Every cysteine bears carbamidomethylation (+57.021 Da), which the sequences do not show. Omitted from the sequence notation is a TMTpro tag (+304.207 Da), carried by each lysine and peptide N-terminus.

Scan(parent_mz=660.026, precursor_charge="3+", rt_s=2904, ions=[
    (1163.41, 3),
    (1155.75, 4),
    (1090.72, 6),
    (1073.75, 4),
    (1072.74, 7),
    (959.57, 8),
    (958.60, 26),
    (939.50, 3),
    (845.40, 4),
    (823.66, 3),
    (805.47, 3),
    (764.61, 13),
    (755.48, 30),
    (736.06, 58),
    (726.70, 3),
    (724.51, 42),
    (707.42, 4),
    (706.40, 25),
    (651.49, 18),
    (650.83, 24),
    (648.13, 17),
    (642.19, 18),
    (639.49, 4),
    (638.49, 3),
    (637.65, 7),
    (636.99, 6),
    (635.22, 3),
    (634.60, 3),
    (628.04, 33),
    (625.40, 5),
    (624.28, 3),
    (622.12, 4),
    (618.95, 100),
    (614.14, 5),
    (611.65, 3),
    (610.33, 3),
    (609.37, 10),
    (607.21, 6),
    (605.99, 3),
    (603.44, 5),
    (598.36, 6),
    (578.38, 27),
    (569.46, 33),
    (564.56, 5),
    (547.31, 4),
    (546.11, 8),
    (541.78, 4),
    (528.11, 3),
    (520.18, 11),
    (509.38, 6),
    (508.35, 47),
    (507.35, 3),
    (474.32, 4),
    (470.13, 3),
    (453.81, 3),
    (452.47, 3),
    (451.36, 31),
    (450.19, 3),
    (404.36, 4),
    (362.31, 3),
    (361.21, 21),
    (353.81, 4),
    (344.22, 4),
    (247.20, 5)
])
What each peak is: 451.36: y1, 452.47: y1+i, 508.35: y2, 509.38: y2+i, 520.18: y7^2, 569.46: b8-H2O^2, 578.38: b8^2, 598.36: a3, 609.37: y3, 610.33: y3+i, 618.95: b9-H2O^2, 628.04: b9^2, 706.40: y4-H2O, 724.51: y4, 736.06: b11^2, 755.48: b12-H2O^2, 764.61: b12^2, 805.47: y5-H2O, 823.66: y5, 939.50: b6, 1155.75: b8
ID: YASALEDTVDTGK
How sure: 99%
Alternative assignments: nothing close
Intensity explained: 63%; Cleavages seen: 6 of 12; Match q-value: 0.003; From protein: Protein ABHD15 (Abhd15, Q5F2F2); Species: Mus musculus; Measured neutral mass: 1977.056 Da

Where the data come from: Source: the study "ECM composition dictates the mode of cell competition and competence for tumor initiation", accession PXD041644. The sample was sourced from Mus musculus. Dermis lysed in SDS/TEAB, S-Trap digestion with trypsin, TMTpro labelling of 12 samples, PNGaseF, high-pH RP-HPLC into 24 fractions, nanoLC on a 110 cm µPAC column, Orbitrap Fusion Lumos. Sample conditions: material: dermis. Proteolysis: trypsin. The fragmentation method was CID, and the measurements were made on Orbitrap Fusion Lumos. Fragment tolerance: 0.5 m/z.